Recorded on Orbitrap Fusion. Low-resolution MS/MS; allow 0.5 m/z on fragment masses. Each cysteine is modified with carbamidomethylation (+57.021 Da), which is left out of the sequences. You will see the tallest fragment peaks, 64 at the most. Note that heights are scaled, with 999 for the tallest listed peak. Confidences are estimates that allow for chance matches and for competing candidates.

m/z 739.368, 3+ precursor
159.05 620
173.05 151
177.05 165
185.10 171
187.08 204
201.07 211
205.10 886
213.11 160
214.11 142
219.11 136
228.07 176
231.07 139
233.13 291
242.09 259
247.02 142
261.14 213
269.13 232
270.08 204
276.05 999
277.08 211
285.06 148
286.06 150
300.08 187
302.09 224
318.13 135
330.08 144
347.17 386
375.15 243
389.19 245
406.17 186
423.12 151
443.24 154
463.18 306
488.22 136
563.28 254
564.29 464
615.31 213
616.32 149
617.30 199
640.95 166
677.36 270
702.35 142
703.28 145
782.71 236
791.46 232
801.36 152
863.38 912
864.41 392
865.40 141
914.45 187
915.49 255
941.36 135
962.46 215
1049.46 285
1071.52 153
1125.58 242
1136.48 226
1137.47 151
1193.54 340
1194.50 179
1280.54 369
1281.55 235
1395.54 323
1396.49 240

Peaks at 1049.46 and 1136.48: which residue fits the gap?
For a gap of 87.02, the match is serine (S), with residue mass 87.03.

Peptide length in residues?
The peptide is 21 residues long.

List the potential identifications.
{"FGAVFLWDSGSSVGEITGHNK[Label:13C(6)15N(2)]": "confident, 99%"}

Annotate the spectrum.
immonium W: 159.05
a2: 177.05
b2-H2O: 187.08
b2: 205.10
y2: 269.13
b3: 276.05
a4: 347.17
b4: 375.15
y3-NH3: 389.19
y3: 406.17
y4: 463.18
y5: 564.29
b6-H2O: 617.30
y13++: 640.95
y6: 677.36
y15++: 791.46
y8: 863.38
y8 isotope: 864.41
y9: 962.46
y10: 1049.46
y11: 1136.48
y11 isotope: 1137.47
y12: 1193.54
y12 isotope: 1194.50
y13: 1280.54
y13 isotope: 1281.55
y14: 1395.54
y14 isotope: 1396.49

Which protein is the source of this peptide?
WD repeat-containing protein 1 (WDR1, O75083), residues 127 to 147.